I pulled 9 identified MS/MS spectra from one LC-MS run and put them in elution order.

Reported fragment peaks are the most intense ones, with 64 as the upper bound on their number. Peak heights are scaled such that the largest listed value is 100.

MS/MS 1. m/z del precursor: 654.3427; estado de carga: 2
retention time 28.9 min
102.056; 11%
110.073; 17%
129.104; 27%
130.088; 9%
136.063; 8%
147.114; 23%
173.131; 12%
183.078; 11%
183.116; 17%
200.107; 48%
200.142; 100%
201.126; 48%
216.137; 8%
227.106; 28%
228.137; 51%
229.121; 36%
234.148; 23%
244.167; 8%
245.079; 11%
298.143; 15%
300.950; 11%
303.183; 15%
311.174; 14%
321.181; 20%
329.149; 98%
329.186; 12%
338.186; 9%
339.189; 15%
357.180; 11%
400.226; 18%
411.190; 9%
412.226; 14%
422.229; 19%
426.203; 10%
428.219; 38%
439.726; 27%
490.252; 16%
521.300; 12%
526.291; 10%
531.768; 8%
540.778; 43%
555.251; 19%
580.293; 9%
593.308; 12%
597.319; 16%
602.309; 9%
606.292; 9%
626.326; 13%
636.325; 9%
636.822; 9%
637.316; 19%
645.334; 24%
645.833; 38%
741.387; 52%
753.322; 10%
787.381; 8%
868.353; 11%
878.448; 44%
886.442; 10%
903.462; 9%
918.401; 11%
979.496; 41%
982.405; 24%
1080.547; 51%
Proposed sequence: NLTTHGYVTSSK - 0.99
Annotated peaks: y1 at 147.114; y2 at 234.148; y3 at 321.181; y4 at 422.229; y5 at 521.300; y7 at 741.387; y8 at 878.448; y8++ at 439.726; y9 at 979.496; y9++ at 490.252; y10 at 1080.547; y10++ at 540.778; y11++ at 597.319; b2 at 228.137; b3 at 329.186; b7 at 787.381; y1-H2O at 129.104; y1-NH3 at 130.088; y2-H2O at 216.137; y10-H2O++ at 531.768; b3-H2O at 311.174; b4-H2O at 412.226; a2 at 200.142; p-H2O++ at 645.334; p-NH3++ at 645.833; int. VT-CO at 173.131; int. VT-H2O at 183.116; int. VT at 201.126; immonium H at 110.073

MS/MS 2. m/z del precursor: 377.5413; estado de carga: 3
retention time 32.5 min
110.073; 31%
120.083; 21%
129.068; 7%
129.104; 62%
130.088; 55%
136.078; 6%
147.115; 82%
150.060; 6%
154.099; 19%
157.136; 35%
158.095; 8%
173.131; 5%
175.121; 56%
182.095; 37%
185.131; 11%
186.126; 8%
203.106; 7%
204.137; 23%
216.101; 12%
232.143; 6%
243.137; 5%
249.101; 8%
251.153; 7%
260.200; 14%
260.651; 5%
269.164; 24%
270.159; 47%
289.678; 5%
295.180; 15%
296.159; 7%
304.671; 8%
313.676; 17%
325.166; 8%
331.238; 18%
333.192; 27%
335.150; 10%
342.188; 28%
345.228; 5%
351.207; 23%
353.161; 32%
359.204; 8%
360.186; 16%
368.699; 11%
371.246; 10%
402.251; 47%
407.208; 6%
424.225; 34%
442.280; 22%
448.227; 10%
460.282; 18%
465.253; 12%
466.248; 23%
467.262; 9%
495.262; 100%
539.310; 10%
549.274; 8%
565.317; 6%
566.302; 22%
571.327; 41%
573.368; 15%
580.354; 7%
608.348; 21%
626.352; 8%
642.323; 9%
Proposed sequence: SQHLVTNFGK - 0.99
Annotated peaks: y1 at 147.115; y2 at 204.137; y3 at 351.207; y4 at 465.253; y5 at 566.302; y6++ at 333.192; b2 at 216.101; b3 at 353.161; b4 at 466.248; b5 at 565.317; y1-H2O at 129.104; y1-NH3 at 130.088; y2-H2O at 186.126; y4-NH3 at 448.227; y5-NH3 at 549.274; b3-H2O at 335.150; a3 at 325.166; immonium H at 110.073; immonium F at 120.083

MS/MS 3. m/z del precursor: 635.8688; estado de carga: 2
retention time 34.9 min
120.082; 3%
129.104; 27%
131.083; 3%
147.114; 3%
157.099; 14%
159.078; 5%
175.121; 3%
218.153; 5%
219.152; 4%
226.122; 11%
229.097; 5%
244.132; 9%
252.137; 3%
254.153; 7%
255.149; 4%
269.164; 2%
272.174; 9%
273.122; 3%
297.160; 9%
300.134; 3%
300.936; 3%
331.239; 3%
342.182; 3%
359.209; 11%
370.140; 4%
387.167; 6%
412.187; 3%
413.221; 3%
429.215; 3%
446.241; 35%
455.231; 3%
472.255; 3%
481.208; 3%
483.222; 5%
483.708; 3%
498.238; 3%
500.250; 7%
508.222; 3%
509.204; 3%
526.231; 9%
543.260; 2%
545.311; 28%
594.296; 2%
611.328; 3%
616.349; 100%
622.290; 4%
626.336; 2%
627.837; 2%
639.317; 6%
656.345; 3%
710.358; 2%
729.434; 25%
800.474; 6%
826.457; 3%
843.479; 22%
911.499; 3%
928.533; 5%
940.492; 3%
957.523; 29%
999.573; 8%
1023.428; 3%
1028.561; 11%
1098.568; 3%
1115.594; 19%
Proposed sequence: ASIAQNNQIIAK - 0.90
Annotated peaks: y1 at 147.114; y2 at 218.153; y3 at 331.239; y7 at 800.474; y8 at 928.533; y9 at 999.573; b2 at 159.078; b9 at 940.492; y1-H2O at 129.104; y8-NH3 at 911.499; b3-H2O at 254.153; a2 at 131.083
Likely co-fragmented peptide: GVSANNIAVSSPR (2+, m/z 636.35): b2 at 157.099; y1 at 175.121; b3 at 244.132; y2 at 272.174; y3 at 359.209; b5 at 429.215; y4 at 446.241; b6 at 543.260; y5 at 545.311; y6 at 616.349; b7 at 656.345; y7 at 729.434; b9 at 826.457; y8 at 843.479; y9 at 957.523; y10 at 1028.561; y11 at 1115.594

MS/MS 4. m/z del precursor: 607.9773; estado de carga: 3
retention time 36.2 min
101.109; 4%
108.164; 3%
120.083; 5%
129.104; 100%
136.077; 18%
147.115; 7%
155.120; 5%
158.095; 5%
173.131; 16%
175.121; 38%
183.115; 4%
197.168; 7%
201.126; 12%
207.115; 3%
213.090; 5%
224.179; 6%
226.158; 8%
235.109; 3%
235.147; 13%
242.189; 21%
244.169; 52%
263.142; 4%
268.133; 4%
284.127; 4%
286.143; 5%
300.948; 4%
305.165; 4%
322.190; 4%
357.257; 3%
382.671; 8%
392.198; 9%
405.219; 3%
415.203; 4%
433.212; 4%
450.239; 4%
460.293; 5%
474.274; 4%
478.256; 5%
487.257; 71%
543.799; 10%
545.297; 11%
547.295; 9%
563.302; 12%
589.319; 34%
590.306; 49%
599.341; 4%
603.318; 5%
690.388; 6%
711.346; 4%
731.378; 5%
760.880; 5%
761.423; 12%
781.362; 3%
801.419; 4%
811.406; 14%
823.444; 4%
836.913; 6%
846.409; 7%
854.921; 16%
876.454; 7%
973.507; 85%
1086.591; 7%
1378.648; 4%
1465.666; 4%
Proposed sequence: LSTVDRDYANSNEIPK - 0.99
Annotated peaks: y1 at 147.115; y2 at 244.169; y3 at 357.257; y7 at 801.419; y12++ at 711.346; y13++ at 760.880; y14++ at 811.406; y15++ at 854.921; b2 at 201.126; b13 at 1465.666; y1-H2O at 129.104; y2-H2O at 226.158; y15-NH3++ at 846.409; b2-H2O at 183.115; b14-NH3++ at 781.362; a2 at 173.131; immonium K at 101.109; immonium Y at 136.077
Likely co-fragmented peptide: KLPDATEIATR (2+, m/z 607.85): y1 at 175.121; b2 at 242.189; y4 at 460.293; y6 at 690.388; y7 at 761.423; y8 at 876.454; y9 at 973.507; y10 at 1086.591

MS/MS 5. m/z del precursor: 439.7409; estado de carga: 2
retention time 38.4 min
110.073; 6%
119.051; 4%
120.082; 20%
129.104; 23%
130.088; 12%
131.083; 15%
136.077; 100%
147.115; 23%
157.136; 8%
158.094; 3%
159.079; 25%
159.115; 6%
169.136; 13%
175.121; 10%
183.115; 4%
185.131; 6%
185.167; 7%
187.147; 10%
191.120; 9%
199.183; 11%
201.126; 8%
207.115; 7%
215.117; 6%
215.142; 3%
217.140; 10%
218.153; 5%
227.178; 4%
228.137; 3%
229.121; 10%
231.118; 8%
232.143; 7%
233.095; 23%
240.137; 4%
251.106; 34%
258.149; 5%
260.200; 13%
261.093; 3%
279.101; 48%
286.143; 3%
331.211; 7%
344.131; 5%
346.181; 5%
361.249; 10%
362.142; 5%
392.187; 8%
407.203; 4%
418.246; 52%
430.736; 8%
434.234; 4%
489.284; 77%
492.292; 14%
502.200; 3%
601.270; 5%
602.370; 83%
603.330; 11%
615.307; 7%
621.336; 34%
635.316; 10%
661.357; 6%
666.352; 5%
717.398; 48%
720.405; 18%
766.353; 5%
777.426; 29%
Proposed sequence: TGVEMTLK - 0.99
Annotated peaks: y1 at 147.115; y2 at 260.200; y3 at 361.249; y4 at 492.292; y5 at 621.336; y6 at 720.405; y7 at 777.426; b2 at 159.079; b3 at 258.149; y1-H2O at 129.104; y1-NH3 at 130.088; y5-H2O at 603.330; b3-H2O at 240.137; b6-H2O at 601.270; a2 at 131.083; p-H2O++ at 430.736; int. GVE at 286.143; int. EMT-H2O at 344.131; int. EMT at 362.142

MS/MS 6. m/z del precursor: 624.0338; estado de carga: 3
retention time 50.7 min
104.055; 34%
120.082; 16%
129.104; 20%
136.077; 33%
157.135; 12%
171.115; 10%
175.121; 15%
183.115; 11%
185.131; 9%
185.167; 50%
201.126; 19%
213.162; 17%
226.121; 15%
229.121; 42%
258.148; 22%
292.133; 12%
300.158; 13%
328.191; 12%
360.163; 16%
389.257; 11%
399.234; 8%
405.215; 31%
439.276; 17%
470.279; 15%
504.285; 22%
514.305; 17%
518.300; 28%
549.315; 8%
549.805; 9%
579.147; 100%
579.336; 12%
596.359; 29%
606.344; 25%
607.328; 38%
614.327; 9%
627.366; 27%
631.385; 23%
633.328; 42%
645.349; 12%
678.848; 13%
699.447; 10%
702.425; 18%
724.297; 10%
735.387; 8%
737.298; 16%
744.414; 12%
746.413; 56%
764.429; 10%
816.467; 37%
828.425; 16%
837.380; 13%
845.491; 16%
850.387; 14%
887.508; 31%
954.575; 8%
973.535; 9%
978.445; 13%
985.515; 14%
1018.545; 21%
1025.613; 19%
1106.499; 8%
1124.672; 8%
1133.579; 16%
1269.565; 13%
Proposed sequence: KIAVVTSPTGAVIEDITR - 0.99
Annotated peaks: y1 at 175.121; y3 at 389.257; y4 at 504.285; y5 at 633.328; y6 at 746.413; y7 at 845.491; y9 at 973.535; b7 at 699.447; b10 at 954.575; b11 at 1025.613; b12 at 1124.672
Likely co-fragmented peptide: LDMANALLGSNK (2+, m/z 623.84): b2 at 229.121; b3 at 360.163; y4 at 405.215; y5 at 518.300; y6 at 631.385; y7 at 702.425; y8 at 816.467; y9 at 887.508; y10 at 1018.545; y11 at 1133.579

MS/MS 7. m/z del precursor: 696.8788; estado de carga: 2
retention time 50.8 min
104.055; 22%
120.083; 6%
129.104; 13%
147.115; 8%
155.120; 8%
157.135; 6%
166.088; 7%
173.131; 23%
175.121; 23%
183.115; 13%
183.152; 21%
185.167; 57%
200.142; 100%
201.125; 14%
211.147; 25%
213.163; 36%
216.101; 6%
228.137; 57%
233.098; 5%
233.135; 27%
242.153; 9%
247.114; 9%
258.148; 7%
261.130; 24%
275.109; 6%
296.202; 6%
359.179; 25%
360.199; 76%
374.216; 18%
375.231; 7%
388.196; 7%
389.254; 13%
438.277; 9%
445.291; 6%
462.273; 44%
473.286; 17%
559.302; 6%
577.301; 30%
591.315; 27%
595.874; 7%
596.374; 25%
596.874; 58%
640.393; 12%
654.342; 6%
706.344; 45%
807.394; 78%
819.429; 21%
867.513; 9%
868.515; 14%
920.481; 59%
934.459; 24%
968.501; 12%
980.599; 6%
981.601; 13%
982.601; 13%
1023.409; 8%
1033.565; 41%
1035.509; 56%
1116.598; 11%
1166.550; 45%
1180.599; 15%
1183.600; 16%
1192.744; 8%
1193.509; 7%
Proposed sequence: LVM(ox)LLTDSDTIR - 0.90
Annotated peaks: y1 at 175.121; y3 at 389.254; y5 at 591.315; y6 at 706.344; y7 at 807.394; y8 at 920.481; y9 at 1033.565; y10 at 1180.599; b2 at 213.163; b3 at 360.199; b4 at 473.286; y10-CH4SO at 1116.598; b3-CH4SO at 296.202; a2 at 185.167; a4 at 445.291; int. M(ox)LL at 374.216; immonium M at 104.055

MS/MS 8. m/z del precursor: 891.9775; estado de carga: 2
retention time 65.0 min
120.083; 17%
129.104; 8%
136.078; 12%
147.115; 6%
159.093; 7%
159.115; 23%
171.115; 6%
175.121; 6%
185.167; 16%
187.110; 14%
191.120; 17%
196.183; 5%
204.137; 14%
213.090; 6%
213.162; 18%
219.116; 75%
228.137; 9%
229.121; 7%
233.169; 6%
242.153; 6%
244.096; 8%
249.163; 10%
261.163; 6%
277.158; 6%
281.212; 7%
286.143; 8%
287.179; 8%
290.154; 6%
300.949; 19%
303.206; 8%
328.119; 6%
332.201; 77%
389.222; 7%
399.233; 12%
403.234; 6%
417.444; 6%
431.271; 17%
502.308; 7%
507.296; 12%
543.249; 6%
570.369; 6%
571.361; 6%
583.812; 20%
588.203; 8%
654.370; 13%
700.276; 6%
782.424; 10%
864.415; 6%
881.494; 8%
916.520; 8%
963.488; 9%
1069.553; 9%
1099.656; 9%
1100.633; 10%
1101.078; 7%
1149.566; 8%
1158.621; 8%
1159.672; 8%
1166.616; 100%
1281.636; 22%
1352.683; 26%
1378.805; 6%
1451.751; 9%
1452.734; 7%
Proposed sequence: AFIVADPGMVQFGFVGK - 0.99
Annotated peaks: y1 at 147.115; y2 at 204.137; y3 at 303.206; y5 at 507.296; y6 at 654.370; y7 at 782.424; y8 at 881.494; y10 at 1069.553; y11 at 1166.616; y11++ at 583.812; y12 at 1281.636; y13 at 1352.683; y14 at 1451.751; b2 at 219.116; b3 at 332.201; b4 at 431.271; b5 at 502.308; y1-H2O at 129.104; y2-NH3 at 187.110; a2 at 191.120; int. VA at 171.115; int. IV-CO at 185.167; int. DP at 213.090; int. IV at 213.162; int. VQ at 228.137; int. FI-CO at 233.169; int. FI at 261.163; int. VAD at 286.143; immonium F at 120.083

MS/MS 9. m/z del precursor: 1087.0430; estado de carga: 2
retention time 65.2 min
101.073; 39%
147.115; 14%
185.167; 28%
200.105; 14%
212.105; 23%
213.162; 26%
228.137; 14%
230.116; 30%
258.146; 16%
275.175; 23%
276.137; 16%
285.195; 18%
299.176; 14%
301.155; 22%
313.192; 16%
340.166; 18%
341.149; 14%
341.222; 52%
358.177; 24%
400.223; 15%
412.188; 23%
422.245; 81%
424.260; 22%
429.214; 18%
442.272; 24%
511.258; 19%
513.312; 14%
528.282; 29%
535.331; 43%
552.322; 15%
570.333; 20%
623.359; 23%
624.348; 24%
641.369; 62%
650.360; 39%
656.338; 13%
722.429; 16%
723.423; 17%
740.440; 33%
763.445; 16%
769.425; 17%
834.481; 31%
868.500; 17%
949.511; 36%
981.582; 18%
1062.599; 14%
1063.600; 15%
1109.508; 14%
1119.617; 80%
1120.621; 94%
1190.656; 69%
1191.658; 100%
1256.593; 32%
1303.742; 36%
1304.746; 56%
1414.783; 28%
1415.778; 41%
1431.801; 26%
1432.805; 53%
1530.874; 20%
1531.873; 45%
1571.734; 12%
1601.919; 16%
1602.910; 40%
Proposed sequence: AAGIAAFDTVFTDLNDEAGFK - 0.90
Annotated peaks: y1 at 147.115; y4 at 422.245; y11 at 1256.593; y14 at 1571.734; b3 at 200.105; b4 at 313.192; a4 at 285.195
Likely co-fragmented peptide: LVQTQAVQLAGLDALDIFQK (2+, m/z 1086.12): b2 at 213.162; y2 at 275.175; b3 at 341.222; b4 at 442.272; y4 at 535.331; b5 at 570.333; b6 at 641.369; y5 at 650.360; b7 at 740.440; y6 at 763.445; y7 at 834.481; b8 at 868.500; y8 at 949.511; b9 at 981.582; y9 at 1062.599; y10 at 1119.617; y11 at 1190.656; y12 at 1303.742; y13 at 1431.801; y14 at 1530.874; y15 at 1601.919

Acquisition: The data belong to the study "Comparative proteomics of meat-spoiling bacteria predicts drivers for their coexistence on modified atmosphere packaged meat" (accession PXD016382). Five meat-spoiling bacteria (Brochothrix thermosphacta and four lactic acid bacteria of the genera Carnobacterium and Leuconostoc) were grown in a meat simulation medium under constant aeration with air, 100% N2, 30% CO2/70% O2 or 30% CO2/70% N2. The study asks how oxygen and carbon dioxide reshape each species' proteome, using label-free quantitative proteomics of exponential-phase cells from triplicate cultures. Proteins were subjected to digestion with trypsin. Spectra were recorded on Q Exactive HF-X using HCD fragmentation.